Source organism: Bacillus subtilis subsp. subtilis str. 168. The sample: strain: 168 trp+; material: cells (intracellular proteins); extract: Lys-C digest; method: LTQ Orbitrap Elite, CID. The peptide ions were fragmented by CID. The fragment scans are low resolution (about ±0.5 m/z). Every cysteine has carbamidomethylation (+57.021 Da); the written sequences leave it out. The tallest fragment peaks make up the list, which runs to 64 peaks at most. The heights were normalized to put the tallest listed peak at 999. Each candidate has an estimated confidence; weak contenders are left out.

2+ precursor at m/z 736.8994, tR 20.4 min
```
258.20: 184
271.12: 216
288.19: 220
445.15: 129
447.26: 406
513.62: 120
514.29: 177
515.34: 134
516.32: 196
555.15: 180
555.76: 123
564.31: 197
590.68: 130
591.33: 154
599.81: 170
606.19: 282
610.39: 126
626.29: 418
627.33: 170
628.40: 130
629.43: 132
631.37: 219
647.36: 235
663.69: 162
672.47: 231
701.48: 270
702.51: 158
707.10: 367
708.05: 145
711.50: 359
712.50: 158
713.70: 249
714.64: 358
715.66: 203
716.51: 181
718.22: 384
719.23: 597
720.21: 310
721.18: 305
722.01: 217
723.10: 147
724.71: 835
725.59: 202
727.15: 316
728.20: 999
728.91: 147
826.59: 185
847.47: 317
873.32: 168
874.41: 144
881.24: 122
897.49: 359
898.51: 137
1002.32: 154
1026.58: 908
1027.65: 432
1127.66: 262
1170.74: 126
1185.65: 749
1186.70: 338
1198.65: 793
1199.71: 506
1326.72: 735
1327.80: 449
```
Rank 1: MRPLQISAETAQK (prob. 0.99)
Modifications: none
Elemental formula: C62H109N19O20S
Theoretical neutral mass: 1471.7817 Da
Error: +1.7 ppm
Intensity explained: 50%
Species: Bacillus subtilis
Observed mass: 1471.784 Da
Marked peaks: 258.20 -> y2-NH3; 271.12 -> b2-NH3; 288.19 -> b2; 447.26 -> y4; 564.31 -> b10(2+); 599.81 -> b11(2+); 626.29 -> b5; 627.33 -> b5+i; 647.36 -> y6; 728.20 -> precursor-H2O(2+); 826.59 -> b7; 847.47 -> y8; 897.49 -> b8; 898.51 -> b8+i; 1026.58 -> b9; 1027.65 -> b9+i; 1127.66 -> b10; 1185.65 -> y11; 1186.70 -> y11+i; 1198.65 -> b11; 1199.71 -> b11+i; 1326.72 -> b12; 1327.80 -> b12+i